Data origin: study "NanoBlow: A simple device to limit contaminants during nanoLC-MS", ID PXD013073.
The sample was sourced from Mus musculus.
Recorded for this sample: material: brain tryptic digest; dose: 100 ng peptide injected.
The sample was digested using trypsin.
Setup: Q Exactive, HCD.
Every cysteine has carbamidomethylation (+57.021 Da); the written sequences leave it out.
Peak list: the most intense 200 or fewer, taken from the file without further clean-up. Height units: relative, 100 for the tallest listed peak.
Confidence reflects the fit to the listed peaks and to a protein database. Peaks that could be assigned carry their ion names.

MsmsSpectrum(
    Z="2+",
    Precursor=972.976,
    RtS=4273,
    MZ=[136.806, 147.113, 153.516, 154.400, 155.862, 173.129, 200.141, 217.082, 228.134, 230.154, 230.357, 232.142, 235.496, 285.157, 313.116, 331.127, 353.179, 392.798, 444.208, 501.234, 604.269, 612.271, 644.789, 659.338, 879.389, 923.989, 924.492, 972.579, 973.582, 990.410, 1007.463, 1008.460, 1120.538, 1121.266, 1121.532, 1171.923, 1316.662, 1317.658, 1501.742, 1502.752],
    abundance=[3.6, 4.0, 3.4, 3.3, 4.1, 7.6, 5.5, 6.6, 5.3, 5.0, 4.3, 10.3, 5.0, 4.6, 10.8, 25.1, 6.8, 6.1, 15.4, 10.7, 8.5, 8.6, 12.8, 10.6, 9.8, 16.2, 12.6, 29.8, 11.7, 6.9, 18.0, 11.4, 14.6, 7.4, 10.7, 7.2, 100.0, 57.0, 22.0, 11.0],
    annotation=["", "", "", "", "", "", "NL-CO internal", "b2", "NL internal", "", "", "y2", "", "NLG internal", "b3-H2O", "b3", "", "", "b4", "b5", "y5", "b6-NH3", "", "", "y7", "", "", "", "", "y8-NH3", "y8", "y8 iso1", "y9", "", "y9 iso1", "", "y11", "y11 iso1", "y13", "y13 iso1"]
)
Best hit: DTNLGQPVIQQFEQDGR (99%)
Modified residues: none; Molecular formula: C82H129N25O30; Matched intensity: 70%; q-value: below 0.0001; Source protein: Tissue factor (F3, P20352); Taxon: Mus musculus; Order taken from the database: D1-T2, P7-V8, Q11-F12, E13-D15, G16-R17